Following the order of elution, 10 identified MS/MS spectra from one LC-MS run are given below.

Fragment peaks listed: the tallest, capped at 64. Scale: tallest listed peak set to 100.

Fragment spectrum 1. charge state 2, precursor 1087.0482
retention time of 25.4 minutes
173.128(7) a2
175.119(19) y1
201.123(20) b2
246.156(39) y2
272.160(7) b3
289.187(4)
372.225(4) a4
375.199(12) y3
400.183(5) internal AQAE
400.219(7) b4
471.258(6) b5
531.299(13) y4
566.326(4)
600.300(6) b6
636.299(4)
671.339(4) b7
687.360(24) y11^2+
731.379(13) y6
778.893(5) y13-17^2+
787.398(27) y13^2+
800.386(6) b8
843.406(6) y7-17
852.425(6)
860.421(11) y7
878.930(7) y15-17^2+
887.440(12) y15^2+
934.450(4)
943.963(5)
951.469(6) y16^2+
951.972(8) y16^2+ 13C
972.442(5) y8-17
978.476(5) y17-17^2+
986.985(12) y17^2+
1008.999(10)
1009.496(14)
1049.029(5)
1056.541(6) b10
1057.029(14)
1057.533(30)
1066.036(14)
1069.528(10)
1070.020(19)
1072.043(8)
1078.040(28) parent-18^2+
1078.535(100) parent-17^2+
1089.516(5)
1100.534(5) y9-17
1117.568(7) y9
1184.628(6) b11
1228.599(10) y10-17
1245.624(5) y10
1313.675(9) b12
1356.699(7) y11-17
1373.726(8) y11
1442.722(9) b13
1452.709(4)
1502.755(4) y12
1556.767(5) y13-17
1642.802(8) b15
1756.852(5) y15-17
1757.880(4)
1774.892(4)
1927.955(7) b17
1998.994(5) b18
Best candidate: SLAQAEAEKQKEEAEREAR, probability 0.99

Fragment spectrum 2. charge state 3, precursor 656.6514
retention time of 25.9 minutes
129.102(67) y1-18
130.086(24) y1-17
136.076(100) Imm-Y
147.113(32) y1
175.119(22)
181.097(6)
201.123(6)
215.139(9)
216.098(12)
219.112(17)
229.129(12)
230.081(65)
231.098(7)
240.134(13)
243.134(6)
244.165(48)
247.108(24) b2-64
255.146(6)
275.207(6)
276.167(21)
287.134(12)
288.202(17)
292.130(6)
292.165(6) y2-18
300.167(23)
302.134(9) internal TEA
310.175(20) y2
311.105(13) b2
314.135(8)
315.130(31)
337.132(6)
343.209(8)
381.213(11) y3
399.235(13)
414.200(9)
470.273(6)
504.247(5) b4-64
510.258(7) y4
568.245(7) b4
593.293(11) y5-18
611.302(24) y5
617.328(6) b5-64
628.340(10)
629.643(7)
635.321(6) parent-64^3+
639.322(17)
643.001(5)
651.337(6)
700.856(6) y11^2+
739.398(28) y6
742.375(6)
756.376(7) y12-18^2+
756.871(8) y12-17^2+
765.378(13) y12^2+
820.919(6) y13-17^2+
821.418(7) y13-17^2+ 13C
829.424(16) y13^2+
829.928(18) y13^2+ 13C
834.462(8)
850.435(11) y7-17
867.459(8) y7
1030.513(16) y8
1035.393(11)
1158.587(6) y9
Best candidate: YM(+15.99)KELEQYQKTEAYK, probability 0.99

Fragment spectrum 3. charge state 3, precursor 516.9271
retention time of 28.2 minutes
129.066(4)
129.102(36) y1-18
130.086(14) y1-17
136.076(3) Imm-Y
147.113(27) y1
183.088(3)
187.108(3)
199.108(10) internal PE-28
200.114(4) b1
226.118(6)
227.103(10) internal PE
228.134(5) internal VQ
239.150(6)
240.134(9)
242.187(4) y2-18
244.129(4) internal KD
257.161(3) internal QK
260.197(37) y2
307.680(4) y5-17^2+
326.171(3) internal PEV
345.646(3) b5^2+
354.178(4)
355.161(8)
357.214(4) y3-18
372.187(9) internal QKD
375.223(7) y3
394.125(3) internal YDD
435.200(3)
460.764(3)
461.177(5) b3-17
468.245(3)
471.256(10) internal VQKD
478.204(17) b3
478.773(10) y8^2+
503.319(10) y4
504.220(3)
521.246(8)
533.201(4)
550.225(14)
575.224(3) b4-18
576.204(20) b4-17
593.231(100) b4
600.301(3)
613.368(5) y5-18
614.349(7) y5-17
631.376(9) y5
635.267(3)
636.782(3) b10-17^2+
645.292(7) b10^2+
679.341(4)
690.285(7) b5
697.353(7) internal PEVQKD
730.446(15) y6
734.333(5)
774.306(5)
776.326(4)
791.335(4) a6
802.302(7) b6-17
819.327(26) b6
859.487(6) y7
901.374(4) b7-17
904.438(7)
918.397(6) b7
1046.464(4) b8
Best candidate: (+43.01)-RYDDPEVQKDIK, probability 0.99

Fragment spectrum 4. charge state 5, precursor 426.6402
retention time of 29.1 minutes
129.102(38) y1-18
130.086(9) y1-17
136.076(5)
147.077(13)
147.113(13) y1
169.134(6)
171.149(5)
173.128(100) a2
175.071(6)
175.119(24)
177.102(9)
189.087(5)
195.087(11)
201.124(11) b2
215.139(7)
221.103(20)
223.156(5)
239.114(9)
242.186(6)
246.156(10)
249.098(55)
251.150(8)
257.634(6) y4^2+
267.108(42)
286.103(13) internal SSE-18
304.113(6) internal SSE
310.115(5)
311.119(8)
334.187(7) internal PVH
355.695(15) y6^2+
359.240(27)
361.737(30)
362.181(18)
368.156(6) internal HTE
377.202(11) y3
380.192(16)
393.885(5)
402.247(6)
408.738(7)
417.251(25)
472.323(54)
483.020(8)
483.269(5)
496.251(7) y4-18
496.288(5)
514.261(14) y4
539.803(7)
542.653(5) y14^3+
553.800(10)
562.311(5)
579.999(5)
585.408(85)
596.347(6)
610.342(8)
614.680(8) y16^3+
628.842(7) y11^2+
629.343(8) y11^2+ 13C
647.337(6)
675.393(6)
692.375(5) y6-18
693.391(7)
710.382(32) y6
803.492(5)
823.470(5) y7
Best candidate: SLSSELKKPQAHLPVHTEK, probability 0.99

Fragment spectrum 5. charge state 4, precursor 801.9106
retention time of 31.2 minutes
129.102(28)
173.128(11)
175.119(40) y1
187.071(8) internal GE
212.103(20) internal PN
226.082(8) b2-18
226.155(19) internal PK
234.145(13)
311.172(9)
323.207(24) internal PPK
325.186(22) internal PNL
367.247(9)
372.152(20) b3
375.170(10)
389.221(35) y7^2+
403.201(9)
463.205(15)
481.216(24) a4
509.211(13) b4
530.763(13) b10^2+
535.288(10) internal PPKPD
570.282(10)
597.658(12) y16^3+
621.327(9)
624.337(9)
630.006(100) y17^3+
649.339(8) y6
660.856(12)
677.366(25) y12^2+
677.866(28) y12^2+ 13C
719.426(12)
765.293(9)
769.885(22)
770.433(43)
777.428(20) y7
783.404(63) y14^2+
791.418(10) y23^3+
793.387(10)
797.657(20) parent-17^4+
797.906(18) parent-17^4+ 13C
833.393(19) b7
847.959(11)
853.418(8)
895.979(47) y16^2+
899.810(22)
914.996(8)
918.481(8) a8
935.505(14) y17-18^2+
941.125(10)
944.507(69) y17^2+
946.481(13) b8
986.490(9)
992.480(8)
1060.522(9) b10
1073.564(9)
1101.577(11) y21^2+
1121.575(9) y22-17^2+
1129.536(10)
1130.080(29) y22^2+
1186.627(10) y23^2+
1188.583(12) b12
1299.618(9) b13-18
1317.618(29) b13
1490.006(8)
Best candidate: ENQHPNLLGGAGEPPKPDKLYGDKSGSSRR, probability 0.90

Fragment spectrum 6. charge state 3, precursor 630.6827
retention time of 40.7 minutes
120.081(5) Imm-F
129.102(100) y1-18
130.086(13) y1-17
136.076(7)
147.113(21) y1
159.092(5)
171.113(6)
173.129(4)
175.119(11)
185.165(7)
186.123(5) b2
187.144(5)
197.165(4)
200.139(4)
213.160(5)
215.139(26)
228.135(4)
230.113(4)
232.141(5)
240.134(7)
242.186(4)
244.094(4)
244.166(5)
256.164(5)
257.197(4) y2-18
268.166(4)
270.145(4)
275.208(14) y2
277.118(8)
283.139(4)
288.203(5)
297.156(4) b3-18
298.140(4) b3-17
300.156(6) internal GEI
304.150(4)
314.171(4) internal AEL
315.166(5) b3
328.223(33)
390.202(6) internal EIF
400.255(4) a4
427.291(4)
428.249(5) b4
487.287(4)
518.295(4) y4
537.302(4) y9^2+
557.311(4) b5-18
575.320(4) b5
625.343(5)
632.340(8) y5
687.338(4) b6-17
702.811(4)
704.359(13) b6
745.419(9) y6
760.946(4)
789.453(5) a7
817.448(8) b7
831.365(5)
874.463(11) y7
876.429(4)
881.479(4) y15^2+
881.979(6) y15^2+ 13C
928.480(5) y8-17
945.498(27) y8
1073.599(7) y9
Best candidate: KGEIFELKAELNNEKK, probability 0.99

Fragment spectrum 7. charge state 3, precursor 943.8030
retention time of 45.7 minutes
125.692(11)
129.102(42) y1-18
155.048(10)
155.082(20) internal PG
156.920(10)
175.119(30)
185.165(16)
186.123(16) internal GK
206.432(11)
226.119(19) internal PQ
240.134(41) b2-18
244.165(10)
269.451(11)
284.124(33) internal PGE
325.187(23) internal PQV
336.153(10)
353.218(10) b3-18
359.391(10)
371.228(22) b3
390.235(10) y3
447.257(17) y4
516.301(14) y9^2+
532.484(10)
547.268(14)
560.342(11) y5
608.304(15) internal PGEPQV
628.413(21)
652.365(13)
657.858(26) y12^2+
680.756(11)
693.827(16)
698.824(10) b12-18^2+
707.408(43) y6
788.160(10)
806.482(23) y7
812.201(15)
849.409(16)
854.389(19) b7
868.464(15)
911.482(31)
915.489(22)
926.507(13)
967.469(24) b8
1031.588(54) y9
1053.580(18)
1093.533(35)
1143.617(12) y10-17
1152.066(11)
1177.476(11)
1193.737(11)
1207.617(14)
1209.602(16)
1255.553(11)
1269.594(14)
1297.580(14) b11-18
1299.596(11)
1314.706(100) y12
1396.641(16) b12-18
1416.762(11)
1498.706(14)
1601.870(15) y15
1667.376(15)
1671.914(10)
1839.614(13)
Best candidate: EKIEGC(+57.02)HIC(+57.02)TSVTPGEPQVFLGKDK, probability 0.90

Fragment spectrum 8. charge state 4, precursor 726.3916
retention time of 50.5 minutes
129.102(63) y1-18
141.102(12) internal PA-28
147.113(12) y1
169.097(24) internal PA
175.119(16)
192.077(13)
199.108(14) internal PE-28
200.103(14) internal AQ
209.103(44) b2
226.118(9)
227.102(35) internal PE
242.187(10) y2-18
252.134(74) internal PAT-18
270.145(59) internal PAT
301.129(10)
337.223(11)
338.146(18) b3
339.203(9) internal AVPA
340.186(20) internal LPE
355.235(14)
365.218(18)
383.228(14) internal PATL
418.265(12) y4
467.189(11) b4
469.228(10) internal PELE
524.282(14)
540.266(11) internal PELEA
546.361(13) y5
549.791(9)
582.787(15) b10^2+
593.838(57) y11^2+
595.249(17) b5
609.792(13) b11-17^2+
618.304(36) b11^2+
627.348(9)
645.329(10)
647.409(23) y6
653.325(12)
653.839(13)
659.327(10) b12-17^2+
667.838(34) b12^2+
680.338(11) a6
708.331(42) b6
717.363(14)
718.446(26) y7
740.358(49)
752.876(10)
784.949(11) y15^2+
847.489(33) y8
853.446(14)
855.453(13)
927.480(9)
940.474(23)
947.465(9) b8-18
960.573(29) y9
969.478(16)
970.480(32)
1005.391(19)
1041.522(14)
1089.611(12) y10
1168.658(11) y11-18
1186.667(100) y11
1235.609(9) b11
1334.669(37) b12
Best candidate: AHEEQLKEAQAVPATLPELEATKASLK, probability 0.99

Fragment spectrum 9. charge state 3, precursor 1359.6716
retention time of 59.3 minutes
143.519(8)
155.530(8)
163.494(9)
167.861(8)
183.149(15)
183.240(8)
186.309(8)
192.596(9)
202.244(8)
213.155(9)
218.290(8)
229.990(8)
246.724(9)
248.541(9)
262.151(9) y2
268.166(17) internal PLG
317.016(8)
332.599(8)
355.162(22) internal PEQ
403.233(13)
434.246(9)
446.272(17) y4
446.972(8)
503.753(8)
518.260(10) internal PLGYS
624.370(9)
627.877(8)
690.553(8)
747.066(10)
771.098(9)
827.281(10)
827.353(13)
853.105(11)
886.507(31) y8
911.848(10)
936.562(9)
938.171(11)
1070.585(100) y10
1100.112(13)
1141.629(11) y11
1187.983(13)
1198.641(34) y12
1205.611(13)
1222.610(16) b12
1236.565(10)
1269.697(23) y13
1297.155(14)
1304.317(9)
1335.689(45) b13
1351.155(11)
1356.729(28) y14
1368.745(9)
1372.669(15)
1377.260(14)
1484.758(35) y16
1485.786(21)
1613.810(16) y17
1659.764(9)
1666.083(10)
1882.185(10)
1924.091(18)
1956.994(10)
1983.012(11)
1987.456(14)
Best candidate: GVHKEGSLGDELLPLGYSEPEQQEGASAGAPSPTLELASR, probability 0.90

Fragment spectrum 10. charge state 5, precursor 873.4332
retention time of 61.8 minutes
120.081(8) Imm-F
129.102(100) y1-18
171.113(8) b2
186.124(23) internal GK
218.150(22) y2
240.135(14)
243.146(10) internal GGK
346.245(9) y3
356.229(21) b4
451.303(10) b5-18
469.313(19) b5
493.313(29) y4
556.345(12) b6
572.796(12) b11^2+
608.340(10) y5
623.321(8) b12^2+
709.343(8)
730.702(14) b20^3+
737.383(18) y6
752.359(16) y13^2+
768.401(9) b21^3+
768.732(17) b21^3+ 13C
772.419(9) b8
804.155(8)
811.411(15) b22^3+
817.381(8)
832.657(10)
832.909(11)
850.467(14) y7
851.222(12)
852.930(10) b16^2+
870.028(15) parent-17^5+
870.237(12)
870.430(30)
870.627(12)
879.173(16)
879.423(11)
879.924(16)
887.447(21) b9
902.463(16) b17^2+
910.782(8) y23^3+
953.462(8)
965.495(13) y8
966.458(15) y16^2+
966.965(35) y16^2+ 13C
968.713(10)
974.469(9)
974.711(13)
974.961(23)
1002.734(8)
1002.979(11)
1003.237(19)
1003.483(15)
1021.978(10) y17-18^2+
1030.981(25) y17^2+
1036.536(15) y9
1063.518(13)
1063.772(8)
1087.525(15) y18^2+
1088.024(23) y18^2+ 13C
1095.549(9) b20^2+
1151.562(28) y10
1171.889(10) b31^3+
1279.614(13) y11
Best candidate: LGGKLSSEDKETMEKAVEEKIEWLESHQDADIEDFKAK, probability 0.99

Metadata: Species: Homo sapiens. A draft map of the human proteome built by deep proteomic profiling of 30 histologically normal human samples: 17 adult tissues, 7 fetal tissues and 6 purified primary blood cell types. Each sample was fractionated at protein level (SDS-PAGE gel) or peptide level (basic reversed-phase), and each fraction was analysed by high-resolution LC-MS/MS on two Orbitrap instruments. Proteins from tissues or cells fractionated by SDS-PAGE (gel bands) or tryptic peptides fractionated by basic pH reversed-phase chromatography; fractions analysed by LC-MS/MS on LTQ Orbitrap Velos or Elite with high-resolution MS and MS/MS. Conditions of this sample: clinical group: histologically normal; time: fetal; material: ovary; extract: basic reversed-phase peptide fractionation; method: basic reversed-phase fractionation, LTQ Orbitrap Elite; fraction: 07. Enzyme: trypsin. The method of fragmentation was HCD.